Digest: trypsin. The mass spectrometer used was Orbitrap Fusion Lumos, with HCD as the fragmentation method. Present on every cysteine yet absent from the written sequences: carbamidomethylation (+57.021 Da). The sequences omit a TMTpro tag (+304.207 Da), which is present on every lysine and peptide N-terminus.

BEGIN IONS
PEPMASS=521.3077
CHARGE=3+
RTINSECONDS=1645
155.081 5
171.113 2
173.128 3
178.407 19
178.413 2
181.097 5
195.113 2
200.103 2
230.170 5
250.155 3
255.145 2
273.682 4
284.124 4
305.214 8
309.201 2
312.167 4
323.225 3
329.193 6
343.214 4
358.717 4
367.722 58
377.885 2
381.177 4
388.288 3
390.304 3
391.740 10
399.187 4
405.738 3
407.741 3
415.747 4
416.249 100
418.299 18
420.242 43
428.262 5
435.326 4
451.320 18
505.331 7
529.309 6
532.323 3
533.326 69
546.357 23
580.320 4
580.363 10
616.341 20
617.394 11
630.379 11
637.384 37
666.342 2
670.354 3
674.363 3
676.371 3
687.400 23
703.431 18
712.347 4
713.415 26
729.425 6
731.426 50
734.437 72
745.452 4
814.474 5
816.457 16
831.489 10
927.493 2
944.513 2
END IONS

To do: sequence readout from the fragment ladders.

Given a precursor m/z of 521.3077 and a charge of 3+, the neutral mass equals 1560.901 Da.

For the y series, read from the C-terminus and start from water plus a proton (19.018):
y1 451.320: +432.302 = K(+304.21)
y2 580.363: +129.043 = E
y3 637.384: +57.021 = G
y4 734.437: +97.053 = P
y5 831.489: +97.052 = P
Subtracting the last y ion from MH+: 730.42 = residues not identified by this step

Take a proton (1.007) as the start and read the b series from the N-terminus:
b1 420.242: +419.235 = D with the terminal +304.21
b2 533.326: +113.084 = L/I
b3 630.379: +97.053 = P
b4 731.426: +101.047 = T

The peptide matched here is DLPTPPGEK; its mass is calculated as 1560.901 Da. These steps cannot tell L from I.

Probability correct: 0.99
Ions assigned: y1+ at 451.320, y2+ at 580.363, y3+ at 637.384, y4+ at 734.437, y4++ at 367.722, y5+ at 831.489, y5++ at 416.249, b1+ at 420.242, b2+ at 533.326, b3+ at 630.379, b4+ at 731.426, y4-H2O++ at 358.717, b4-H2O+ at 713.415, a2+ at 505.331, a4+ at 703.431, PG internal at 155.081, PP internal at 195.113, PGE internal at 284.124, PPGE internal at 381.177, intact tag at 305.214